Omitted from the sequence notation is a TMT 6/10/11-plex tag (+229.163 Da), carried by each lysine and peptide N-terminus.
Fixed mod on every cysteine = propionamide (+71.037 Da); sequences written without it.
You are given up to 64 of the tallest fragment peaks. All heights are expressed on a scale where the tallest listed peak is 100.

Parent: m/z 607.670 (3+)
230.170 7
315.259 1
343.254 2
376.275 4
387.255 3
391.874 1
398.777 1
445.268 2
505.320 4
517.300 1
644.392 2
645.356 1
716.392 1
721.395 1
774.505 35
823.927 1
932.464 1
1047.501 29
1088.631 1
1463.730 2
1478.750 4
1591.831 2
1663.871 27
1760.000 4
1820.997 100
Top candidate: LCAGASEDIREK (almost certain, 99%)
PTMs: only the fixed ones
Monoisotopic mass: 1819.9868 Da
Organism: Mus musculus
Measured neutral mass: 1819.988 Da
Order not fixed by the main ion series: A3-G4, S6-E7, I9-R10
Matched peaks: tag ion (230.170); a(1) (315.259); b(1) (343.254); y(1) (376.275); y(5)^2+ (445.268); y(2) (505.320); b(2) (517.300); y(3)-NH3 (644.392); b(4) (645.356); b(5) (716.392); y(4) (774.505); b(7) (932.464); b(8) (1047.501); y(11) (1478.750); parent (1820.997)

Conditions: In terms of species, the sample is from Mus musculus. Sample details: material: brain myelin; mixed conditions: wild type and FA2H knockout at 6, 13 and 17 months. enzyme=trypsin. Recorded on LTQ Orbitrap Velos. Note that fragments of known charge are reported as if singly charged.